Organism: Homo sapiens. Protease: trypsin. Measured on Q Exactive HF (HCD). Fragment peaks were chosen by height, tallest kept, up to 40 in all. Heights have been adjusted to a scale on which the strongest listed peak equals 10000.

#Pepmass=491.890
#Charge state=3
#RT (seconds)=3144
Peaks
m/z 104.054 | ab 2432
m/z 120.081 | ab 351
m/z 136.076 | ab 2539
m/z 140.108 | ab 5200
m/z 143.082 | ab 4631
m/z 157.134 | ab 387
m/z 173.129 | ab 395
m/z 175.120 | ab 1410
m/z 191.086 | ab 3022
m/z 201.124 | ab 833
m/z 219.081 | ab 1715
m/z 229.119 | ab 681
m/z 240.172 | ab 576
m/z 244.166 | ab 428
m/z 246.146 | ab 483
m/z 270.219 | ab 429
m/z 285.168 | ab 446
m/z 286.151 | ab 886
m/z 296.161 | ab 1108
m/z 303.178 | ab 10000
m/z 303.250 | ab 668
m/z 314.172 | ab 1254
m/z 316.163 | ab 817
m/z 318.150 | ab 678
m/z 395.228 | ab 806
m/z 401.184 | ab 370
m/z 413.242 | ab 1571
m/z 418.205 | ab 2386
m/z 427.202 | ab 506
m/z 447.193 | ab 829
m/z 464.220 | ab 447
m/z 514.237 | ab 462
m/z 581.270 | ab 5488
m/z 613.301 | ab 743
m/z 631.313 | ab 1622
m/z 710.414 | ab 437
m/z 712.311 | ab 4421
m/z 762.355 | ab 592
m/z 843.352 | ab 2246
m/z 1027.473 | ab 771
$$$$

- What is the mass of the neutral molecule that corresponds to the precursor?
  (m/z − 1.00728) × 3 = 1472.648 Da.

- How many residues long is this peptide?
  11 residues.

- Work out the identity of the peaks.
  175.120 y_1 +R
303.178 y_2 +Q
418.205 y_3 +D
581.270 y_4 +Y
712.311 y_5 +M
843.352 y_6 +M
1027.473 y_7 +K(prop)
514.237 y_7^2
219.081 b_2 +SM
318.150 b_3 +V
447.193 b_4 +E
631.313 b_5 +K(prop)
316.163 b_5^2
762.355 b_6 +M
285.168 y_2-H2O
286.151 y_2-NH3
401.184 y_3-NH3
613.301 b_5-H2O
191.086 a_2
201.124 internal VE-CO
229.119 internal VE
296.161 internal EK(prop)-H2O
314.172 internal EK(prop)
395.228 internal VEK(prop)-H2O
413.242 internal VEK(prop)
104.054 immonium M
136.076 immonium Y

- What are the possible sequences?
  SMVEK(prop)MMYDQR (confidence 90%)